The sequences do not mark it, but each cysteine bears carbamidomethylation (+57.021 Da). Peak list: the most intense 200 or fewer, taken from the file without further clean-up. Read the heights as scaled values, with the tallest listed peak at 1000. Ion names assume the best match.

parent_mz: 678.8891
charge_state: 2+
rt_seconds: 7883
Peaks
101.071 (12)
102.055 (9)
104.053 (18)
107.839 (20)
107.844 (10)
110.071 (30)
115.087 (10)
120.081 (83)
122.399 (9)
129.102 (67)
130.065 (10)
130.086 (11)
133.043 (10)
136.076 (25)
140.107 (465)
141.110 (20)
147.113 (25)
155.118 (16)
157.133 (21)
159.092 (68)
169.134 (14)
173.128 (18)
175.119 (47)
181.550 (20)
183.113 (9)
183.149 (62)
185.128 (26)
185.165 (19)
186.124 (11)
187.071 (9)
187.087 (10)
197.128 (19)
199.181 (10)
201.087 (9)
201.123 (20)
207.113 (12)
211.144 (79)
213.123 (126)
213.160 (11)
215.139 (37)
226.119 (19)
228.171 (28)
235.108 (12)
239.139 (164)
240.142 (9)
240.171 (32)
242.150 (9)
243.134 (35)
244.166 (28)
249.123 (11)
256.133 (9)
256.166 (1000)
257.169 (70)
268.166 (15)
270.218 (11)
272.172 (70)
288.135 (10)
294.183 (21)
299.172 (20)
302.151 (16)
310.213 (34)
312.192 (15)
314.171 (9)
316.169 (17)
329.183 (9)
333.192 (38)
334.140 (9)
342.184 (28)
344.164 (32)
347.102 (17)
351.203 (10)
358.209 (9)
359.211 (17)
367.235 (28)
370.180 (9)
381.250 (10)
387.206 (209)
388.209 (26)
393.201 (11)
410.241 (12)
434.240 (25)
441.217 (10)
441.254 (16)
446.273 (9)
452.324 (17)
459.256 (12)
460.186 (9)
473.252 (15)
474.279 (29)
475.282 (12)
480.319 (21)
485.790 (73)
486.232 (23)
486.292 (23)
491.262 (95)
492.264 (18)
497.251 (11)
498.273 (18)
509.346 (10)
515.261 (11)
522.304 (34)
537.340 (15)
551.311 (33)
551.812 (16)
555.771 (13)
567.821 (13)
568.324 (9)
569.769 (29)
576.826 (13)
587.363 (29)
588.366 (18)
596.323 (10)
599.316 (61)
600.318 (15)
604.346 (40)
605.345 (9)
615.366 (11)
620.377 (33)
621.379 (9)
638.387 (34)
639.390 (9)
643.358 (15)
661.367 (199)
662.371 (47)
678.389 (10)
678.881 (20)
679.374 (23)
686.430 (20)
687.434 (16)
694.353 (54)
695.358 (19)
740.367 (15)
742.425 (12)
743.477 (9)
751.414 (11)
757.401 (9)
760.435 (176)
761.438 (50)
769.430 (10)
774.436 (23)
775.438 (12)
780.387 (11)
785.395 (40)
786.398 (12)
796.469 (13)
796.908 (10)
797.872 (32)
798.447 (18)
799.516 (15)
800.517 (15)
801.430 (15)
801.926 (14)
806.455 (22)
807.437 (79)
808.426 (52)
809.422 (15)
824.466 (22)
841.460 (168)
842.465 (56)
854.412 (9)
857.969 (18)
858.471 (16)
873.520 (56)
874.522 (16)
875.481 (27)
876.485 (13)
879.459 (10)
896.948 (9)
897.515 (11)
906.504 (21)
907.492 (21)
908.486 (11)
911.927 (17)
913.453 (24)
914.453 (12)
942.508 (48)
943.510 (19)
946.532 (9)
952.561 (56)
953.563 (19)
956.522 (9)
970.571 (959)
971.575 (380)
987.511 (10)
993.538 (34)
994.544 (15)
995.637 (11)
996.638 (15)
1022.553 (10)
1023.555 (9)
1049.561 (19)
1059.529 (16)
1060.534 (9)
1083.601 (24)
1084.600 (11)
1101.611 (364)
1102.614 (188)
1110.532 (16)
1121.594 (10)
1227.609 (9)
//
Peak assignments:
- 147.11: y1 +K
- 333.19: y2 +W
- 434.24: y3 +T
- 491.26: y4 +G
- 604.35: y5 +L
- 661.37: y6 +G
- 760.44: y7 +V
- 873.52: y8 +I
- 970.57: y9 +P
- 485.79: y9++
- 1101.61: y10 +M
- 551.31: y10++
- 256.17: b2 +AK(prop)
- 387.21: b3 +M
- 129.10: y1-H2O
- 130.09: y1-NH3
- 316.17: y2-NH3
- 473.25: y4-H2O
- 643.36: y6-H2O
- 742.43: y7-H2O
- 952.56: y9-H2O
- 1083.60: y10-H2O
- 239.14: b2-NH3
- 370.18: b3-NH3
- 906.50: b9-NH3
- 228.17: a2
- 359.21: a3
- 183.15: internal PI-CO
- 185.17: internal IV-CO
- 211.14: internal PI
- 213.16: internal IV
- 288.14: internal TW
- 310.21: internal PIV
- 329.18: internal GLGT
- 342.18: internal MPI
- 367.24: internal PIVG
- 441.25: internal MPIV
- 480.32: internal PIVGL
- 537.34: internal PIVGLG
- 104.05: M immonium
- 159.09: W immonium
- 240.14: b2-NH3 M+1
- 257.17: b2 M+1
- 388.21: b3 M+1
- 486.29: y9++ M+1
- 492.26: y4 M+1
- 551.81: y10++ M+1
- 605.35: y5 M+1
- 662.37: y6 M+1
- 761.44: y7 M+1
- 874.52: y8 M+1
- 953.56: y9-H2O M+1
- 971.58: y9 M+1
- 1084.60: y10-H2O M+1
- 1102.61: y10 M+1
Peptide matches:
  AK(prop)MPIVGLGTWK 90%
Mods: propionylation on K2
Precursor mass error: +0.1 ppm
Explained intensity: 60%
Cleavages seen: 10 of 11
Taxon: Homo sapiens
Neutral mass: 1355.764 Da
Residues the ladder does not order: A1-K2

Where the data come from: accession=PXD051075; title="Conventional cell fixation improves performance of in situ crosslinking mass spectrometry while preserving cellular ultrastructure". The study covers Escherichia coli and Homo sapiens. Live, formaldehyde-fixed or fixed+permeabilized A549 cells labeled with 1 mM NHS ester for 30 min, Tris-quenched, formaldehyde reversed by boiling, SP3 cleanup, trypsin digest, C18 ZipTip; nanoLC C18 50 cm, Orbitrap Eclipse DDA stepped HCD. Proteins were subjected to digestion with trypsin. Peptides were fragmented with HCD and the spectra were recorded on Orbitrap Eclipse.